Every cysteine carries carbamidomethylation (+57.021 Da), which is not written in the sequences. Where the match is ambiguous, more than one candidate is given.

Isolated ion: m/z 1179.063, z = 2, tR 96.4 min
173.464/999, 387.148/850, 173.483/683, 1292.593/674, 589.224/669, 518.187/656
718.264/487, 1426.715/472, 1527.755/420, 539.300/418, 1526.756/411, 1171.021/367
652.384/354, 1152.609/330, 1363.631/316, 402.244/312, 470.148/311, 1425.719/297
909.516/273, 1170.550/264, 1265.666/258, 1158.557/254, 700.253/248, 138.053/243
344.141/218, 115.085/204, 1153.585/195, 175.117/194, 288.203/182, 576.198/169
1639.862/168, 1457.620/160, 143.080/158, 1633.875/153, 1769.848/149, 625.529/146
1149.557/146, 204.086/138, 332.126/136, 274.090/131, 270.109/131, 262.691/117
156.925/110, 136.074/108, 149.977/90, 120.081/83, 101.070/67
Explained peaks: {"b3": 387.148, "b5": 589.224, "b4": 518.187, "b6": 718.264, "y12 M+1": 1426.715, "y13 M+1": 1527.755, "y4": 539.300, "y13": 1526.756, "y5": 652.384, "y10": 1152.609, "y3": 402.244, "y12": 1425.719, "y8": 909.516, "precursor-NH3^2+": 1170.550, "y11": 1265.666, "b6-H2O": 700.253, "a1": 115.085, "y1": 175.117, "y2": 288.203, "y14": 1639.862, "b1": 143.080, "int(MAE)": 332.126}
Shortlist:
1. [+43.0058]-VEDMAELTCLNEASVLHNLR [strong]
Matched intensity: 56%; Bonds covered: 15 of 19; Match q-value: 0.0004; Neutral mass: 2356.111 Da; Stretches of unproven order: E2-D3, N11-E12, A13-V15

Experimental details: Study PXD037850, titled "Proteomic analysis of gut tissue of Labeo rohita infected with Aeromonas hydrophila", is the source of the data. The sample was sourced from Labeo rohita. Recorded for this sample: material: intestine tissue; treatment: vehicle (PBS injection); time: 48 hours post infection. Proteins were proteolysed with trypsin. MS/MS on Orbitrap Fusion, fragmentation by HCD.